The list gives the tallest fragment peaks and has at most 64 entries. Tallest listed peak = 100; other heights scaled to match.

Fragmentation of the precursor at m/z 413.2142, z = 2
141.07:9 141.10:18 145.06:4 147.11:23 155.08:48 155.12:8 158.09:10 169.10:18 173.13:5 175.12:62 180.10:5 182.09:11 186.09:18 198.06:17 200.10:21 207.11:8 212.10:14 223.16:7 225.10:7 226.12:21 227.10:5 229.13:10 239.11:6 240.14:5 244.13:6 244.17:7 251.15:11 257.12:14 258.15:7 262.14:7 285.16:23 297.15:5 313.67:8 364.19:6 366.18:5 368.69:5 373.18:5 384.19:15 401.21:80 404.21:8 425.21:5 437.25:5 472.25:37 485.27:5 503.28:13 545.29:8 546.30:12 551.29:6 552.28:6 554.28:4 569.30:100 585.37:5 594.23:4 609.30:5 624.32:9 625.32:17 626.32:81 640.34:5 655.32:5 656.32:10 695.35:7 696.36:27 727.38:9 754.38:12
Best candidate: AGAGPAPER (99%)
PTMs: none; Chemical formula: C34H56N12O12; Monoisotopic mass: 824.4141 Da; Explained intensity: 68%; Bond coverage: 6 of 8; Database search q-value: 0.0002; Source protein: RCG36716, isoform CRA_c (rCG_36716, A6JS36); Location: 379-387; Species: Rattus norvegicus; Observed mass: 824.414 Da; Order taken from the database: G2-A3, P7-E8
Marked peaks:
mz,ion
141.10,internal PA-CO
155.08,internal GP
158.09,y1-NH3+
169.10,internal PA
175.12,y1+
182.09,b3-H2O+
186.09,internal GAG
200.10,b3+
226.12,internal AGP
227.10,internal PE
229.13,a4+
239.11,b4-H2O+
257.12,b4+
285.16,y5++
297.15,internal AGPA
313.67,y6++
368.69,y8-H2O++
384.19,y3-NH3+
401.21,y3+
404.21,p-H2O++
425.21,b6+
472.25,y4+
551.29,y5-H2O+
552.28,y5-NH3+
569.30,y5+
609.30,y6-NH3+
626.32,y6+
754.38,y8+

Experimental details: The biological source of the sample is Rattus norvegicus. The sample was digested using trypsin. The fragmentation method was HCD, and the measurements were made on Q Exactive.